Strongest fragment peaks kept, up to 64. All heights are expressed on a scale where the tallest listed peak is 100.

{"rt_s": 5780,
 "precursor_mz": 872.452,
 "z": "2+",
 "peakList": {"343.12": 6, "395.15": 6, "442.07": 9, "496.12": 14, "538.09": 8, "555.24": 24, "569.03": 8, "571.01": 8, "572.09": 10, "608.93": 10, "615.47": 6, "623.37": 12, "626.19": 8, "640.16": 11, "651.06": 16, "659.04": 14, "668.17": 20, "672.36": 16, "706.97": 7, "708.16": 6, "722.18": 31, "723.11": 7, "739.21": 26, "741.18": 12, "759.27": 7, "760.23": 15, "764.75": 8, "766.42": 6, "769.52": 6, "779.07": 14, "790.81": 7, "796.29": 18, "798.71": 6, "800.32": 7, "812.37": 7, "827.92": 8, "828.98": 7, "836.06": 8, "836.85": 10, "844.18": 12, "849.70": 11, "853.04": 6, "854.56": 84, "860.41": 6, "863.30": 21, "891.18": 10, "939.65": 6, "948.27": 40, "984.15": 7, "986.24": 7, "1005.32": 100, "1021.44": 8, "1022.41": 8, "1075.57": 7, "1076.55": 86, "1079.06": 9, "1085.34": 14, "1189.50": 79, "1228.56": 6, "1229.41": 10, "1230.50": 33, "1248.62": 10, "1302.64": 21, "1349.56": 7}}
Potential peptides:
* VDNLIIAGGMTYTFTK, probability 0.99
Mods: none | Theoretical neutral mass: 1742.8913 Da | Matched intensity: 62% | Backbone bonds with an ion: 10 of 15 | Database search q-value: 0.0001 | Precursor neutral mass: 1742.889 Da
Interpreted peaks:
395.15,y3
442.07,b4
496.12,y4
538.09,b5-NH3
555.24,b5
640.16,a6
651.06,b6-NH3
659.04,y5
668.17,b6
722.18,b7-NH3
723.11,b7-NH3 M+1
739.21,b7
760.23,y6
796.29,b8
863.30,precursor-H2O²⁺
891.18,y7
948.27,y8
1005.32,y9
1076.55,y10
1085.34,b11
1189.50,y11
1230.50,b12-H2O
1248.62,b12
1302.64,y12
1349.56,b13

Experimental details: Enzymatic digestion was performed using trypsin. The measurements used Orbitrap Fusion Lumos as the mass spectrometer and CID for fragmentation. Expect fragment mass errors of up to 0.5 m/z.